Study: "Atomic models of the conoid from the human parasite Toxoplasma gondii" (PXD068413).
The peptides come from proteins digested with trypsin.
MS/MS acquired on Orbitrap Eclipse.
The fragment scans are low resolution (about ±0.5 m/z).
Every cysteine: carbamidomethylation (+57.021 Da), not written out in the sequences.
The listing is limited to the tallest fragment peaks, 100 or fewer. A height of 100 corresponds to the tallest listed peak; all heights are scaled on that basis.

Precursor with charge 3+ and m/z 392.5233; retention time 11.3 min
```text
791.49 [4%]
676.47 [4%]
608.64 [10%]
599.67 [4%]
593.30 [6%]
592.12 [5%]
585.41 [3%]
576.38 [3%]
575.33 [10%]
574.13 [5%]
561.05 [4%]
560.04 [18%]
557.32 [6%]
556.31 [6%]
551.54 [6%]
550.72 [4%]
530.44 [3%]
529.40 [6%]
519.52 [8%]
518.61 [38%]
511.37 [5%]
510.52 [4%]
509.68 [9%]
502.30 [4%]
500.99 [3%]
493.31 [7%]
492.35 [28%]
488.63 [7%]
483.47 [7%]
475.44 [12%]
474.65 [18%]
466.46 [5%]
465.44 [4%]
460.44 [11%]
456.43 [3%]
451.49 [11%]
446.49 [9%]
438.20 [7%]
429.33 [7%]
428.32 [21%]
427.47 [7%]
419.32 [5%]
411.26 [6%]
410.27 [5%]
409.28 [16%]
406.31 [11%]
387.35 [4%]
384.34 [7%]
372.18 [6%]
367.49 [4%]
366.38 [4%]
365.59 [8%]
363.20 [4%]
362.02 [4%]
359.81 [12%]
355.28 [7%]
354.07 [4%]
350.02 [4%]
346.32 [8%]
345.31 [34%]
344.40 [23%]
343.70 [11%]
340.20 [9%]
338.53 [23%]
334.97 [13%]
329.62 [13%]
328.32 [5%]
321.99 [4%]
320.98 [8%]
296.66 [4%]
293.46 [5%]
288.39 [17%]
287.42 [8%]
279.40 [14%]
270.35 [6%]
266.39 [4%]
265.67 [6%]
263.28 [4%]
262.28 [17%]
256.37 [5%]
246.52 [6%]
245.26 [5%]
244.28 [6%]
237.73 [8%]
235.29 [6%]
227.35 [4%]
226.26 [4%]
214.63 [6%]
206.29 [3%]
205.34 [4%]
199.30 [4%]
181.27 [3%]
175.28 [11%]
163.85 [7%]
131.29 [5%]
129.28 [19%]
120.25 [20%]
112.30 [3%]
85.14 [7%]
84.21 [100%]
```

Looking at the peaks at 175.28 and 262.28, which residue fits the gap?
The interval measures 87.00 and matches serine (S), residue mass 87.03.

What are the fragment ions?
{"y(1) +R": 175.28, "y(2) +S": 262.28, "y(3) +M(+15.99)": 409.28, "y(4) +M(+15.99)": 556.31, "y(5)^2+ +T": 329.62, "y(7)^2+ +DF": 460.44, "b(2)^2+ +KK": 129.28, "y(7)-H2O^2+": 451.49, "b(8)-H2O^2+": 492.35, "immonium F": 120.25, "y(3) isotope": 410.27}

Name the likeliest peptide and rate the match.
KKDFTM(+15.99)M(+15.99)SR (0.95)

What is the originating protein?
Uncharacterized protein (TGME49_264040, S8F8E7), residues 156 to 164.

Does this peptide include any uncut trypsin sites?
Uncut after K1 and K2; total 2.